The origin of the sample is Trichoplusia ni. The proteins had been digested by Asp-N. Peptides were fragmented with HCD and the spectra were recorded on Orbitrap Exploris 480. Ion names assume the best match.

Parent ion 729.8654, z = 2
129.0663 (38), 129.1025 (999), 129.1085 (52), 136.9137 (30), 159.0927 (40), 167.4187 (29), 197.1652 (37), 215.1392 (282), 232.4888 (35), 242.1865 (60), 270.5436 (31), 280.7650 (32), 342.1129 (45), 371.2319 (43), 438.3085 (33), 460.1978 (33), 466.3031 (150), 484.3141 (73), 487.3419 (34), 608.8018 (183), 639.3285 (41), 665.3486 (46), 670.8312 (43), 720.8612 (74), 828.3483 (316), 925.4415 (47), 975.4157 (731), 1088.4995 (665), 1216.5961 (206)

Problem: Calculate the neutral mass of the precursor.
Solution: Evaluating 2 × (m/z − 1.00728) gives 1457.716 Da.

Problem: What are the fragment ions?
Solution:
* 342.1129 = y2+
* 828.3483 = y6+
* 975.4157 = y7+
* 1088.4995 = y8+
* 1216.5961 = y9+
* 608.8018 = y9++
* 665.3486 = y10++
* 371.2319 = b3+
* 484.3141 = b4+
* 639.3285 = b10++
* 466.3031 = b4-H2O+
* 215.1392 = a2+
* 720.8612 = prec-H2O++
* 242.1865 = internal IK
* 159.0927 = Imm-W

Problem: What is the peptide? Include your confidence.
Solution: EIKLFGRWSC[+57.0215]Y (near certain)